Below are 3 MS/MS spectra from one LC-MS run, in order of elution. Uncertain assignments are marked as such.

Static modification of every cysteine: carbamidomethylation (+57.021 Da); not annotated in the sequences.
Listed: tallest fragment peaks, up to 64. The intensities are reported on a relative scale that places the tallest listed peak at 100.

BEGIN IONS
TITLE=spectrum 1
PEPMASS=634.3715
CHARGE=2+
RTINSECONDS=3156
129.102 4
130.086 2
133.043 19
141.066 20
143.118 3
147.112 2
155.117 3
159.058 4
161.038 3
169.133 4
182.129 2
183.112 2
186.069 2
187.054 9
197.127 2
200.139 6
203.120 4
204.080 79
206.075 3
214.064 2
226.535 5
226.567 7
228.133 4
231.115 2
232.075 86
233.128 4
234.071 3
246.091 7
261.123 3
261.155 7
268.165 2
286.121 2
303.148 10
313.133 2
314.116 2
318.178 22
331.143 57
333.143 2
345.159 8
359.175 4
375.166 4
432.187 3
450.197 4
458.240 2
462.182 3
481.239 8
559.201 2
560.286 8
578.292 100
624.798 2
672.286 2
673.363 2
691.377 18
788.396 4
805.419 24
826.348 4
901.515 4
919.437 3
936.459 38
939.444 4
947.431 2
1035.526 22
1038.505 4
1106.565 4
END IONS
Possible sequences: none found
Precursor neutral mass: 1266.728 Da
Seems to contain ions of: CAVMNLPYGGGK/2 at m/z 633.80, with y1 at 147.11, b2 at 232.08, y3 at 261.16, y4 at 318.18, b3 at 331.14, b4 at 462.18, y5 at 481.24, y6 at 578.29, y7 at 691.38, y8 at 805.42, y9 at 936.46, y10 at 1035.53, y11 at 1106.57

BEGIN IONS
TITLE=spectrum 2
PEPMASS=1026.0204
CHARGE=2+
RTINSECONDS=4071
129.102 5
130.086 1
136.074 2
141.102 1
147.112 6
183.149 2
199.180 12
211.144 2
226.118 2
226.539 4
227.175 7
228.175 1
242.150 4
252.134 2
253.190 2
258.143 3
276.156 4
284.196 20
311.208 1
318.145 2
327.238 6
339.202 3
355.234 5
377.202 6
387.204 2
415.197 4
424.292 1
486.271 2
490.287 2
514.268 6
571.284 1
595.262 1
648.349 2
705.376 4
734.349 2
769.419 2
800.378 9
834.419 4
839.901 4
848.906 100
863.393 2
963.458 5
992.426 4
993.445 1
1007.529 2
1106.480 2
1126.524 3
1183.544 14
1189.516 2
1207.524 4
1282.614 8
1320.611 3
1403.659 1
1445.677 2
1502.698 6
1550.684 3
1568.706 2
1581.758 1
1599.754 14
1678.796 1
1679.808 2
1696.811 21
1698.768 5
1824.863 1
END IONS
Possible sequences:
- LIGAPPGYVGYEEGGTLTEK (firm)
PTMs: none; Calculated monoisotopic mass: 2050.0259 Da; Mass error: +0.2 ppm; Explained intensity: 85%; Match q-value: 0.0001; Precursor neutral mass: 2050.026 Da
Annotated peaks: y1 at 147.11, y2 at 276.16, y3 at 377.20, y4 at 490.29, y6 at 648.35, y7 at 705.38, y8 at 834.42, y9 at 963.46, y10 at 1126.52, y11 at 1183.54, y12 at 1282.61, y13 at 1445.68, y14 at 1502.70, y15 at 1599.75, y15++ at 800.38, y16 at 1696.81, y16++ at 848.91, y18 at 1824.86, b2 at 227.18, b3 at 284.20, b4 at 355.23, b8 at 769.42, y1-H2O at 129.10, y1-NH3 at 130.09, y2-H2O at 258.14, y16-H2O at 1678.80, y16-H2O++ at 839.90, a2 at 199.18, a4 at 327.24, int(GAP) at 226.12, int(IGA) at 242.15, int(PPG) at 252.13, int(PGY) at 318.15, int(IGAP) at 339.20, int(PPGY) at 415.20, int(PPGYV) at 514.27, int(PPGYVG) at 571.28, Imm-Y at 136.07, y16-H2O isotope at 1679.81

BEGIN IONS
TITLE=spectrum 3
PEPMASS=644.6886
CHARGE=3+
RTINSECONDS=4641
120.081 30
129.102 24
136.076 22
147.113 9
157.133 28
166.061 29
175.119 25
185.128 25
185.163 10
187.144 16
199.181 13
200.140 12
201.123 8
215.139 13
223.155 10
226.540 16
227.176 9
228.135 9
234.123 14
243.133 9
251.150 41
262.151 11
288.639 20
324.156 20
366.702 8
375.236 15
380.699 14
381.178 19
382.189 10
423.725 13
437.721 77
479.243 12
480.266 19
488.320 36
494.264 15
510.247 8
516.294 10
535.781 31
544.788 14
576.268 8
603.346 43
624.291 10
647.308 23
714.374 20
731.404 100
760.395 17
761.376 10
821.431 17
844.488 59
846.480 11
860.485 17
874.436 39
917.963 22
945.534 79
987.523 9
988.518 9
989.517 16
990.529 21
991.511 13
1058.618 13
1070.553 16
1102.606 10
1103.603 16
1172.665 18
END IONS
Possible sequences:
- IHMGHALNITIQDILSR (firm)
PTMs: none; Calculated monoisotopic mass: 1931.0411 Da; Mass error: +1.5 ppm; Explained intensity: 69%; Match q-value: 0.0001; Precursor neutral mass: 1931.044 Da
Annotated peaks: y1 at 175.12, y2 at 262.15, y3 at 375.24, y4 at 488.32, y5 at 603.35, y6 at 731.40, y7 at 844.49, y8 at 945.53, y9 at 1058.62, y10 at 1172.67, b2 at 251.15, b3 at 382.19, b5 at 576.27, b5++ at 288.64, b6 at 647.31, b6++ at 324.16, b7 at 760.40, b7++ at 380.70, b8 at 874.44, b8++ at 437.72, b9 at 987.52, b9++ at 494.26, b10++ at 544.79, y6-NH3 at 714.37, b10-H2O at 1070.55, b10-H2O++ at 535.78, a2 at 223.16, int(AL-CO) at 157.13, int(AL) at 185.13, int(IT-CO) at 187.14, int(IL-CO) at 199.18, int(LN-CO) at 200.14, int(LS) at 201.12, int(IT) at 215.14, int(IL) at 227.18, int(LN) at 228.14, b9 isotope at 988.52

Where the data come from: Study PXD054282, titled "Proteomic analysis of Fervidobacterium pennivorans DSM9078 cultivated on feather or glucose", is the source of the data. Taxon: Fervidobacterium pennivorans DSM 9078. Conditions of this sample: strain: DSM 9078; genome: CP003260. The protease here was trypsin. Mass spectrometer used: Orbitrap Exploris 480.